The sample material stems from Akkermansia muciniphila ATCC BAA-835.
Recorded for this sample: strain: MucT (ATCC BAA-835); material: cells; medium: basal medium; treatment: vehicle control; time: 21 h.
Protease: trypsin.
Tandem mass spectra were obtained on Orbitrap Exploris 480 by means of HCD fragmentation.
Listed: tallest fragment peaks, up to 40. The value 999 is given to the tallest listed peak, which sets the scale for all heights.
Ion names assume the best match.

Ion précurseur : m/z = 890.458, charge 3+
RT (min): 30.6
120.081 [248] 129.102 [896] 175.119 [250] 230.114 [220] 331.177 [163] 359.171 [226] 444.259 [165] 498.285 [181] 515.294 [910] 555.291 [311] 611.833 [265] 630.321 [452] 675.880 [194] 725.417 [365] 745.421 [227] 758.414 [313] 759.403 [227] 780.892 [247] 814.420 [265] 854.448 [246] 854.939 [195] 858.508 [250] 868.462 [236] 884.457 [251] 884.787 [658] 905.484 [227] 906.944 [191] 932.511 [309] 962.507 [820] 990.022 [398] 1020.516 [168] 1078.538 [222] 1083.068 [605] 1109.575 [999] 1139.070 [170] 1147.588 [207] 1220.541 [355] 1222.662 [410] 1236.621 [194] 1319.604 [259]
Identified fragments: 175.119 y1, 444.259 y4, 515.294 y5, 630.321 y6, 758.414 y7, 905.484 y8, 962.507 y9, 1109.575 y10, 555.291 y10²⁺, 1222.662 y11, 611.833 y11²⁺, 675.880 y12²⁺, 725.417 y13²⁺, 868.462 y16²⁺, 932.511 y17²⁺, 990.022 y18²⁺, 1083.068 y19²⁺, 230.114 b3, 1220.541 b11, 1319.604 b12, 780.892 b14²⁺, 1020.516 b18²⁺, 359.171 b4-H2O, 884.457 parent-H2O³⁺, 884.787 parent-NH3³⁺, 120.081 Imm-F
Likeliest peptide: AGTFQWDKNGDVKIFGFKDAPTAR, 0.99
PTMs: none
Chemical formula: C122H181N33O35
Calculated monoisotopic mass: 2668.3398 Da
Matched intensity: 73%
Protein's organism: Akkermansia muciniphila
Neutral mass: 2668.352 Da